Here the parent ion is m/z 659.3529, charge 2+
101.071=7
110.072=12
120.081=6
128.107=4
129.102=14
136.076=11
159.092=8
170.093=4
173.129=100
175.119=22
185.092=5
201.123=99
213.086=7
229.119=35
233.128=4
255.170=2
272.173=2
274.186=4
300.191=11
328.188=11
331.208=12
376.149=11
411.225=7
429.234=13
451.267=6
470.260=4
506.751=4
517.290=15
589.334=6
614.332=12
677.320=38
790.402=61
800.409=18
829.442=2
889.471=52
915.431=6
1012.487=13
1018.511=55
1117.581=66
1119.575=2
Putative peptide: TVVEVLC[Carbamidomethyl]WGVR
Estimated probability: 0.99
Modifications: carbamidomethylation on C7; Formula: C59H96N16O16S; Mass error: +0.1 ppm; Intensity explained: 79%; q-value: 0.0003; Taxon: Nematostella vectensis; Observed mass: 1316.691 Da; Order not fixed by the main ion series: T1-V2
What each peak is: 175.119 (y1); 274.186 (y2); 331.208 (y3); 517.290 (y4); 677.320 (y5); 790.402 (y6); 889.471 (y7); 1018.511 (y8); 1117.581 (y9); 201.123 (b2); 300.191 (b3); 429.234 (b4); 411.225 (b4-H2O); 173.129 (a2); 229.119 (internal-VE); 328.188 (internal-VVE); 159.092 (imm. W)

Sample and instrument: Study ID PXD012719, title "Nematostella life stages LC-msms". Sample source (organism): Nematostella vectensis. Digested with trypsin. The experiment used Q Exactive as its mass spectrometer. Charge deconvolution was applied to those fragments whose charge was readable.